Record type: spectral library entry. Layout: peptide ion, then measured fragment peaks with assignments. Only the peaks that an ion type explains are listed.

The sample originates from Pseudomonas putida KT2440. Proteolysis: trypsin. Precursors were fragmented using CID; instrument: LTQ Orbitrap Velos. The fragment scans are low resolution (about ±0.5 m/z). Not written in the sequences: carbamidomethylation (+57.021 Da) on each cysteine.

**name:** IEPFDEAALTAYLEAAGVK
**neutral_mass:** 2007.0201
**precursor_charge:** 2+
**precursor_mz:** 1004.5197
#	mass	Abund	label
1	445.40	0.08	y5
2	602.28	0.05	b5
3	687.44	0.10	y7
4	802.44	0.12	b7
5	833.42	0.07	y8-NH3
6	845.45	0.10	a8
7	850.52	0.40	y8
8	851.54	0.13	y8 isotope
9	855.34	0.05	b8-H2O
10	873.30	0.20	b8
11	874.56	0.42	y17-H2O^2
12	883.64	1.00	y17^2
13	904.58	0.06	y9-NH3
14	921.52	0.45	y9
15	922.52	0.12	y9 isotope
16	958.51	0.05	a9
17	1022.51	0.79	y10
18	1023.53	0.18	y10 isotope
19	1069.57	0.05	b10-H2O
20	1135.63	0.44	y11
21	1136.65	0.19	y11 isotope
22	1140.58	0.06	b11-H2O
23	1158.51	0.06	b11
24	1206.60	0.34	y12
25	1207.69	0.15	y12 isotope
26	1277.81	0.16	y13
27	1406.80	0.11	y14
28	1521.97	0.10	y15
29	1563.68	0.05	b14
$$$$
Certainty: 90%

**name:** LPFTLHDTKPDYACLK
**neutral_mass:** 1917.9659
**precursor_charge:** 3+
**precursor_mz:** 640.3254
#	mass	Abund	label
1	433.96	0.17	y7^2
2	497.85	0.04	y8^2
3	527.38	0.10	b9^2
4	548.35	0.28	y9^2
5	570.53	0.14	y14^3
6	602.93	1.00	y15^3
7	654.33	0.09	y5
8	674.50	0.13	y11^2
9	709.38	0.04	b6
10	731.10	0.11	y12^2
11	781.61	0.23	y13^2
12	796.46	0.10	a7
13	806.52	0.03	b7-H2O
14	824.46	0.21	b7
15	825.48	0.10	b7 isotope
16	855.12	0.39	y14^2
17	866.44	0.42	y7
18	867.40	0.21	y7 isotope
19	903.75	0.15	y15^2
20	1053.60	0.03	b9
$$$$
Certainty: 99%